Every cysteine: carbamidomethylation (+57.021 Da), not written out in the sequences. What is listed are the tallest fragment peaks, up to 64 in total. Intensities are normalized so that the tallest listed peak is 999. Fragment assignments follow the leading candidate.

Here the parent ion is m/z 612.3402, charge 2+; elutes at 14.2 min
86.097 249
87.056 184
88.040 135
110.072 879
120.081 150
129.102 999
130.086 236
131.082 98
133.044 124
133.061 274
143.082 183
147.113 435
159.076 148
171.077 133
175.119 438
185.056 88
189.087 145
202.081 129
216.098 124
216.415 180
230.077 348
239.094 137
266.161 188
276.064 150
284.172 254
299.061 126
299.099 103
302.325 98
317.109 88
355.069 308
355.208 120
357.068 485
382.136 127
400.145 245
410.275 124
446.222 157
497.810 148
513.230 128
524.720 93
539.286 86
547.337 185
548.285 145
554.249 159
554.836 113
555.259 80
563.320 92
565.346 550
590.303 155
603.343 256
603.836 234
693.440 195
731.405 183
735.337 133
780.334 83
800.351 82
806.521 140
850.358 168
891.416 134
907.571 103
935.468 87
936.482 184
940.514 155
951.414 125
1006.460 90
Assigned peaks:
y1 +K 147.11
y2 +H 284.17
y3 +A 355.21
y5 +PI 565.35
y6 +K 693.44
y7 +L 806.52
y8 +T 907.57
y9++ +S 497.81
y10++ +N 554.84
b2 +DN 230.08
b3 +S 317.11
b9 940.51
b10++ +H 539.29
y1-H2O 129.10
y1-NH3 130.09
y2-H2O 266.16
b3-H2O 299.10
b4-H2O 400.15
b5-H2O 513.23
a1 88.04
a2 202.08
precursor-H2O++ 603.34
precursor-NH3++ 603.84
internal ST-H2O 171.08
internal ST 189.09
internal KPIA 410.28
immonium L/I 86.10
immonium N 87.06
immonium H 110.07
Ranked matches:
#1 DNSTLKPIAHK (0.99)
Modifications: none
Error: -0.9 ppm
Share of listed intensity explained: 56%
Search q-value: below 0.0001

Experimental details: The sample is from Giardia duodenalis assemblage B. The sample: strain: WBC6; material: trophozoites; genotype: wild type (untransfected); medium: modified TYI-S-33. The peptides result from digestion with trypsin. MS/MS on Q Exactive HF, fragmentation by HCD.